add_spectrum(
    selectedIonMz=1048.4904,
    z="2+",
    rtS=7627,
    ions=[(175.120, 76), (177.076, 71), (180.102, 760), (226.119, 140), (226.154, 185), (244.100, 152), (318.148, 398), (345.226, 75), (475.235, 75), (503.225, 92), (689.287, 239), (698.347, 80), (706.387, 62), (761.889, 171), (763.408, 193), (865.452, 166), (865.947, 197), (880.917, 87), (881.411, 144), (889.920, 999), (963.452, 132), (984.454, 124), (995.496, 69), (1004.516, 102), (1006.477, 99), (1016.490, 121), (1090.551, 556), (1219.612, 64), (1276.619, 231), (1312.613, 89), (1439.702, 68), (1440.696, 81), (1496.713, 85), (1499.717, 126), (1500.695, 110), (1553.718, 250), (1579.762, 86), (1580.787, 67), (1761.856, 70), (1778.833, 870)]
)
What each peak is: {"internal PQ": 226.119, "b2": 318.148, "internal PQGGY": 503.225, "y6": 706.387, "y7": 763.408, "y17-18^2": 880.917, "y17-17^2": 881.411, "y17^2": 889.920, "p-64^2": 1016.490, "y10": 1090.551, "y12": 1276.619, "y14": 1496.713, "y15": 1553.718, "y17": 1778.833}
Potential peptides:
- [+57.0215]-LM[+15.9949]PQGGYGEPTEGGFNQIK [80%]
Observed mass: 2094.966 Da

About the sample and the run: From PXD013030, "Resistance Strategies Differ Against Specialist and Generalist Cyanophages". Conditions of this sample: organism: Synechococcus; treatment: cyanophage infection. Digest: trypsin. Spectra were acquired by HCD fragmentation; the instrument was Q Exactive.